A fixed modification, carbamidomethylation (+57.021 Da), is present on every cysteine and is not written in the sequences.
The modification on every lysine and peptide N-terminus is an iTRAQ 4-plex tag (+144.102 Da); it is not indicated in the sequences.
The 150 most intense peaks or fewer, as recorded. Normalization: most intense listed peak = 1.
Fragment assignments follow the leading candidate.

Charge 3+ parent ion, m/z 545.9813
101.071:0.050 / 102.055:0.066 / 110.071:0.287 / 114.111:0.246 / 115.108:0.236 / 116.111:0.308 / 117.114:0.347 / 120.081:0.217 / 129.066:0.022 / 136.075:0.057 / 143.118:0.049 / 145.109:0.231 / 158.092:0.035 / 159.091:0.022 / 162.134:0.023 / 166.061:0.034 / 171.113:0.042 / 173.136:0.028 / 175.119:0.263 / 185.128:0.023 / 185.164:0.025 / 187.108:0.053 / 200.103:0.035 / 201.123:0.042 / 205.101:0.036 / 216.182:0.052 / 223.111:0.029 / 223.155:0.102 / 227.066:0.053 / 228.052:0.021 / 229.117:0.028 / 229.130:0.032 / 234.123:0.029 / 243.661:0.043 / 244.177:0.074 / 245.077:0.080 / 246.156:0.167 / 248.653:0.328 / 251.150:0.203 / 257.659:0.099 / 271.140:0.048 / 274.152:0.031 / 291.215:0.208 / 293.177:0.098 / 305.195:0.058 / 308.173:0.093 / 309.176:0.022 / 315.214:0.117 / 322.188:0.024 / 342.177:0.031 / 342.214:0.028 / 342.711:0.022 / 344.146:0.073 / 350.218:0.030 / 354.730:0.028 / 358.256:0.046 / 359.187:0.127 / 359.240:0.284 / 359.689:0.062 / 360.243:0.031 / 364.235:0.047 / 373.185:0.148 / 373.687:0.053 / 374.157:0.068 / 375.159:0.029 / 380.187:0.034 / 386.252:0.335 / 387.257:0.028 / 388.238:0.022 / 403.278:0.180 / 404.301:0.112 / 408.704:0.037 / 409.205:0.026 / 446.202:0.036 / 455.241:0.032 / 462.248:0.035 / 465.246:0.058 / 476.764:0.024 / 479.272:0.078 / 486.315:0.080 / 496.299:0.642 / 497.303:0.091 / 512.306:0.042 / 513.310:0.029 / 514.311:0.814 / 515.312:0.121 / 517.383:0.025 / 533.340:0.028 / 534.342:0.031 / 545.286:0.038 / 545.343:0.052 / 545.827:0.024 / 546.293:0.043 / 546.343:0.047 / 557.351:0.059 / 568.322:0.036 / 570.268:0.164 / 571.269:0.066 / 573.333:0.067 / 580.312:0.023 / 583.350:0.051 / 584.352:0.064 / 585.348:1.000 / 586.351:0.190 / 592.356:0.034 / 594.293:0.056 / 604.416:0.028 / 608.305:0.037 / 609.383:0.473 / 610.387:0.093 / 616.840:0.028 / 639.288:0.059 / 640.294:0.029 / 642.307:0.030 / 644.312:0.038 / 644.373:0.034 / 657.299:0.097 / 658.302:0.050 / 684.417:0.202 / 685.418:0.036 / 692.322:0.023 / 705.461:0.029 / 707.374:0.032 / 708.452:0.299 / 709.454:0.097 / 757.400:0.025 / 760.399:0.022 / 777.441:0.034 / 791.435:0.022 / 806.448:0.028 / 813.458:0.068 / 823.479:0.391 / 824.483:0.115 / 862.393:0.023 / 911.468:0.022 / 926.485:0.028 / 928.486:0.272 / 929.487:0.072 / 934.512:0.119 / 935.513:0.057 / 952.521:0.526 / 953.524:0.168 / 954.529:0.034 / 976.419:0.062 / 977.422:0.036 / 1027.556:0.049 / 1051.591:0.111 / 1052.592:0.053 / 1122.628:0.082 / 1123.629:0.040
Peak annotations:
175.119 → y1+
246.156 → y2+
359.240 → y3+
496.299 → y4+
248.653 → y4++
609.383 → y5+
305.195 → y5++
708.452 → y6+
354.730 → y6++
823.479 → y7+
952.521 → y8+
476.764 → y8++
1051.591 → y9+
1122.628 → y10+
244.177 → b1+
315.214 → b2+
386.252 → b3+
514.311 → b4+
585.348 → b5+
684.417 → b6+
813.458 → b7+
928.486 → b8+
1027.556 → b9+
158.092 → y1-NH3+
229.130 → y2-NH3+
342.214 → y3-NH3+
479.272 → y4-NH3+
592.356 → y5-NH3+
806.448 → y7-NH3+
934.512 → y8-H2O+
616.840 → y11-H2O++
568.322 → b5-NH3+
911.468 → b8-NH3+
216.182 → a1+
358.256 → a3+
486.315 → a4+
557.351 → a5+
143.118 → int AV-CO
171.113 → int AV
185.128 → int IA
200.103 → int AQ
201.123 → int VE-CO
223.155 → int LH-CO
227.066 → int ED-H2O
229.117 → int VE
245.077 → int ED
251.150 → int LH
271.140 → int AAQ
322.188 → int HIA
342.177 → int AAQA
344.146 → int VED
350.218 → int VLH
364.235 → int LHI
465.246 → int DVLH
101.071 → imm Q
102.055 → imm E
110.071 → imm H
145.109 → intact tag
114.111 → reporter ion
115.108 → reporter ion
116.111 → reporter ion
117.114 → reporter ion
360.243 → y3+ iso1
387.257 → b3+ iso1
497.303 → y4+ iso1
515.312 → b4+ iso1
586.351 → b5+ iso1
610.387 → y5+ iso1
685.418 → b6+ iso1
709.454 → y6+ iso1
824.483 → y7+ iso1
929.487 → b8+ iso1
935.513 → y8-H2O+ iso1
953.524 → y8+ iso1
954.529 → y8+ iso2
1052.592 → y9+ iso1
1123.629 → y10+ iso1
Rank 1: VAAQAVEDVLHIAR, 0.99
Elemental formula: C69[13C]3H122N21[15N]O21
Intensity explained: 75%
Source protein: NAD kinase 2, mitochondrial (Nadk2, Q8C5H8)
Species: Mus musculus
Precursor neutral mass: 1634.922 Da
Stretches of unproven order: none

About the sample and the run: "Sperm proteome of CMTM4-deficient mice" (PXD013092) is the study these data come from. Organism of origin: Mus musculus. Conditions of this sample: material: sperm; itraq mix: Cmtm4 knockout and wild type. Cleavage enzyme: trypsin. MS used: Q Exactive.